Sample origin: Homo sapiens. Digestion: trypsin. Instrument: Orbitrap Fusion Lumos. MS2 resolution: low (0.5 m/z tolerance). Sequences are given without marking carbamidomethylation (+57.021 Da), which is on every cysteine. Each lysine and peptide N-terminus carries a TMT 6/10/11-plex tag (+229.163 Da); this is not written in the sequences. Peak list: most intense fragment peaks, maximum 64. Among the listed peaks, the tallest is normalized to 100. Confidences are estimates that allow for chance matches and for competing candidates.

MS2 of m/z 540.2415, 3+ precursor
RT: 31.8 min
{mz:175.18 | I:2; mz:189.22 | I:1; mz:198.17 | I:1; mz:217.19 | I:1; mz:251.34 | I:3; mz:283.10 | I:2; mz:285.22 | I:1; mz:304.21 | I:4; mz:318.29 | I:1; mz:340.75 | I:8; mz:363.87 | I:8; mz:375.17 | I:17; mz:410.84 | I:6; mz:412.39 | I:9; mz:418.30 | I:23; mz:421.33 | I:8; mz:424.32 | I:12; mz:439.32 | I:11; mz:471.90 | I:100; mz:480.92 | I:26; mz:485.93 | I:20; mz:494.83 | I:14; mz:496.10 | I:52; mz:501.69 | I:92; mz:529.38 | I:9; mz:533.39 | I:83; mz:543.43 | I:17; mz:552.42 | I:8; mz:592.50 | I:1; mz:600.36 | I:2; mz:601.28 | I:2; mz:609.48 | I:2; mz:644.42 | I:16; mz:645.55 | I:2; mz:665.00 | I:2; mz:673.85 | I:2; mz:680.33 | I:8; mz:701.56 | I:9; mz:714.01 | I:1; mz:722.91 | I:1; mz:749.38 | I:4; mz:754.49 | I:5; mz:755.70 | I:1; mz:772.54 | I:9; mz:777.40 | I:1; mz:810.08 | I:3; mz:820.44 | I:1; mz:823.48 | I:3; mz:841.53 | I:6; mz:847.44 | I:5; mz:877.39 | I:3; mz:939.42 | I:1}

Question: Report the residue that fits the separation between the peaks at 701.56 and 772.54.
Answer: The spacing of 70.98 matches alanine (A), whose residue mass is 71.04.

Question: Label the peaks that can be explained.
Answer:
- 533.39: y4
- 418.30: y3
- 375.17: y6-98(2+)
- 644.42: b3
- 494.83: b7-98(2+)
- 424.32: y6(2+)
- 439.32: y8-98(2+)
- 529.38: b2
- 701.56: b4
- 772.54: b5
- 552.42: b8-98(2+)
- 340.75: y5(2+)
- 680.33: y5
- 421.33: b6-98(2+)
- 841.53: b6-98
- 410.84: y7-98(2+)
- 847.44: y6
- 754.49: b5-18
- 304.21: y2
- 749.38: y6-98
- 877.39: y8-98
- 645.55: b3 iso1
- 673.85: b10-98(2+)
- 175.18: y1
- 820.44: y7-98

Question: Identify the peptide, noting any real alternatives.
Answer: WLDGAS[+79.9663]FDNER, 0.99

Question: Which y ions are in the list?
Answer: y1, y2, y3, y4, y5 and y6.